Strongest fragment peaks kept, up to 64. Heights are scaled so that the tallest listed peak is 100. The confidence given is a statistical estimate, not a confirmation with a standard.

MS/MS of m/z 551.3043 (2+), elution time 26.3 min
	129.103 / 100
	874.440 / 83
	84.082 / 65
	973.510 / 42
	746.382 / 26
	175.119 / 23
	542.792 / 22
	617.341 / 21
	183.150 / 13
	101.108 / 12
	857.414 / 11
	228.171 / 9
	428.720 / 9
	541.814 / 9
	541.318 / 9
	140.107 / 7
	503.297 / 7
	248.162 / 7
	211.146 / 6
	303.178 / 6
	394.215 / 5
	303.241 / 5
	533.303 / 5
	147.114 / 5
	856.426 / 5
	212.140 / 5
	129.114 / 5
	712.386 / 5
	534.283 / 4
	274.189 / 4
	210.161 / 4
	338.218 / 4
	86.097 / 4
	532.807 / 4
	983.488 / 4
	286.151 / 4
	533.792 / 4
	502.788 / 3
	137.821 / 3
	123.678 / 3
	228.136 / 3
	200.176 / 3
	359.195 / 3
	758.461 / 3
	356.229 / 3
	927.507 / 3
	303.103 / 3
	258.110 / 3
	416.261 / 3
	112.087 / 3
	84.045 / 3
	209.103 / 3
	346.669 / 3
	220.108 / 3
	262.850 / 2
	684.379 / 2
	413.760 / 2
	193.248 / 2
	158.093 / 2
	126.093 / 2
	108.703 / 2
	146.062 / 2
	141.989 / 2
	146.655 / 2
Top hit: KVQENSIQR - very strong
Molecular formula: C45H80N16O16 | Calculated monoisotopic mass: 1100.5938 Da | Share of listed intensity explained: 62% | Backbone bonds with an ion: 8 of 8 | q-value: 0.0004 | Neutral mass: 1100.594 Da
Fragment ions: 874.440 y7, 84.082 K-NH3 immonium, 973.510 y8, 746.382 y6, 175.119 y1, 542.792 precursor-NH3^2, 617.341 y5, 101.108 a1, 857.414 y7-NH3, 228.171 b2, 428.720 y7-H2O^2, 503.297 y4, 211.146 b2-NH3, 303.178 y2, 856.426 y7-H2O, 129.114 R immonium, 210.161 b2-H2O, 338.218 b3-H2O, 86.097 L/I immonium, 286.151 y2-NH3, 228.136 internal VQ, 200.176 a2, 356.229 b3, 927.507 b8, 258.110 internal QE, 416.261 y3, 112.087 R-NH3 immonium, 84.045 E-H2O immonium, 158.093 y1-NH3

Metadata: This sample is of Homo sapiens origin. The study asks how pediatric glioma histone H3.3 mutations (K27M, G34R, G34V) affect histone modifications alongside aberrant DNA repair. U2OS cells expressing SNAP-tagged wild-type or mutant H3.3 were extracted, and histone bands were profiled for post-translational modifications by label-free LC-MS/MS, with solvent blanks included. Experimental condition: strain: U2OS; material: cells (histone gel bands from total extract). Proteins were subjected to digestion with trypsin. The measurements used Q Exactive HF as the mass spectrometer and HCD for fragmentation.